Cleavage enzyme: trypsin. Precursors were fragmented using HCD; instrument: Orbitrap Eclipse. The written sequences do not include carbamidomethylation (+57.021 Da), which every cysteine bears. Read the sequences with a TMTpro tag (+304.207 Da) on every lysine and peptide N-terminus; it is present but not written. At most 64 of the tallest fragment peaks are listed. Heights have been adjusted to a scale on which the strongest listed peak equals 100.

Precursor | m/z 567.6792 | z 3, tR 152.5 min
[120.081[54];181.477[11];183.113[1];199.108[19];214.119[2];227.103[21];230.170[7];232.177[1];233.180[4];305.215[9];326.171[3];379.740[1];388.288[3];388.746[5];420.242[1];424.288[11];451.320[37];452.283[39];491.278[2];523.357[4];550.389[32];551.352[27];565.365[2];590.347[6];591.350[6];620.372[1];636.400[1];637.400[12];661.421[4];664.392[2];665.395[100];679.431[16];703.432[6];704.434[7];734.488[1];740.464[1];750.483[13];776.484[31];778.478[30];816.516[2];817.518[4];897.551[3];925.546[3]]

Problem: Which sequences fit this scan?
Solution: FVNLFPEVK
Est. probability: 99%
Close rivals: none found

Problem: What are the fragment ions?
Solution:
y1: 451.320
y2: 550.389
y3: 679.431
y4: 776.484
y4^2: 388.746
b1: 452.283
b2: 551.352
b3: 665.395
b4: 778.478
b5: 925.546
y3-H2O: 661.421
y4-H2O^2: 379.740
a1: 424.288
a2: 523.357
a3: 637.400
a4: 750.483
a5: 897.551
internal PE-CO: 199.108
internal VN: 214.119
internal PE: 227.103
internal PEV: 326.171
imm(F): 120.081
intact tag: 305.215

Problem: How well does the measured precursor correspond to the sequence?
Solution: Referenced to the computed m/z of 567.6792, the error is 0.0 ppm.

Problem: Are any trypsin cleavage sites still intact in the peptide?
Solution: Count: 0.

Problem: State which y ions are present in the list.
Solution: y1, y2, y3 and y4.

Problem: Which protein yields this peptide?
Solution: AP-2 complex subunit alpha-2 (AP2A2, O94973, Homo sapiens), residues 547 to 555 (other genes whose proteins hold it: 1).